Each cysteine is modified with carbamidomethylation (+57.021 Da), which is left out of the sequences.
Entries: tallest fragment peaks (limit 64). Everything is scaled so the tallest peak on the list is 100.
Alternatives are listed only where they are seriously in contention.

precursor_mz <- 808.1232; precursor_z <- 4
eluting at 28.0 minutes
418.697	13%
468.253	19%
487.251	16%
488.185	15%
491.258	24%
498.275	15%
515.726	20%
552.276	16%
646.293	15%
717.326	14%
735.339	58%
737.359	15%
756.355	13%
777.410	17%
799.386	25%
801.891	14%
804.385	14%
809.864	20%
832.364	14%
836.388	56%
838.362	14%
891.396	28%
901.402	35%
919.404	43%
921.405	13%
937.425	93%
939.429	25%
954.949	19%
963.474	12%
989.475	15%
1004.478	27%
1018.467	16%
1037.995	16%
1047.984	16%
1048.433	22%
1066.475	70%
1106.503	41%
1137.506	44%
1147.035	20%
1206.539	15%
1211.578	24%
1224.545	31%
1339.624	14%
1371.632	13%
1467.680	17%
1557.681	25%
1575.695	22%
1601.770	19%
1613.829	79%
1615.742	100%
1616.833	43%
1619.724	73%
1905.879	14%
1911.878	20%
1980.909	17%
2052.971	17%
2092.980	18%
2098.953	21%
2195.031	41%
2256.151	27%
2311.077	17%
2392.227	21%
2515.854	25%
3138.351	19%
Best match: LKCDEWSVN[Deamidated]SVGKIECVSAETTEDCIAK
Match probability: 0.75
Observed mass: 3228.464 Da
Interpreted peaks: 491.258 y4 | 735.339 y6 | 836.388 y7 | 418.697 y7^2+ | 937.425 y8 | 1066.475 y9 | 1137.506 y10 | 1224.545 y11 | 1106.503 y20^2+ | 2311.077 y21 | 646.293 b5 | 832.364 b6 | 919.404 b7 | 1018.467 b8 | 2092.980 b18 | 1147.035 b20^2+ | 717.326 y6-H2O | 1206.539 y11-H2O | 901.402 b7-H2O | 1037.995 b18-H2O^2+

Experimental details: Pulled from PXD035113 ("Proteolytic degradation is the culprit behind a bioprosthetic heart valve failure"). Sample: Homo sapiens. The enzyme used for digestion was trypsin. Instrument of acquisition: maXis.